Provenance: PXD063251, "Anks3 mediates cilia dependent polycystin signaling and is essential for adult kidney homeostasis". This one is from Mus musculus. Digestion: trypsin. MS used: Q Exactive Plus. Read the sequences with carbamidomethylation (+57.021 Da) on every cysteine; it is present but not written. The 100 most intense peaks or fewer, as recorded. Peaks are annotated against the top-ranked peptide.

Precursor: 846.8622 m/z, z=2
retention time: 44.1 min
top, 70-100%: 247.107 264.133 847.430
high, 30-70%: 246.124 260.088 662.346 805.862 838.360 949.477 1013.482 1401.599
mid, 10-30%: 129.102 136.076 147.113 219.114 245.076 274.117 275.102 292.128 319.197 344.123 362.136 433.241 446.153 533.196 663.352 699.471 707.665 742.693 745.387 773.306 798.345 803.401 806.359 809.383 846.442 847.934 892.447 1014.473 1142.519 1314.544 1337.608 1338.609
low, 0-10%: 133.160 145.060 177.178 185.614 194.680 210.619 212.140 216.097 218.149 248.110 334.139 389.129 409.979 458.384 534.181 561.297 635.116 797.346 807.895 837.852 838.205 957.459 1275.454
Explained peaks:
mz,ion
264.13,a2
1013.48,y9
260.09,int(SGD)
662.35,y6
949.48,y9-CH4SO
838.36,precursor-NH3++
1401.60,y13
147.11,y1
533.20,b5-H2O
809.38,y7
136.08,immonium Y
274.12,b2-H2O
433.24,y4
362.14,b3-NH3
319.20,y3
292.13,b2
663.35,y6 M+1
129.10,y1-H2O
892.45,y8-CH4SO
745.39,y7-CH4SO
1314.54,y12
1142.52,y10
275.10,b2-NH3
245.08,int(DE)
837.85,precursor-H2O++
561.30,y5
534.18,b5-NH3
216.10,int(NT)
389.13,int(SGDE)
334.14,int(EGF)
145.06,int(SG)
218.15,y2
Putative peptide: QYSGDEGFM[+15.9949]TQNTAK
Match confidence: almost certain
Molecular formula: C70H105N19O28S
Calculated monoisotopic mass: 1691.7097 Da
Precursor error: +0.1 ppm
Explained intensity: 53%
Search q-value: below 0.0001
Protein match: Unconventional myosin-Vb (Myo5b, P21271)
Taxon: Mus musculus
Precursor neutral mass: 1691.710 Da
Residues whose order the peaks leave open: Q1-Y2, G4-D5, G7-F8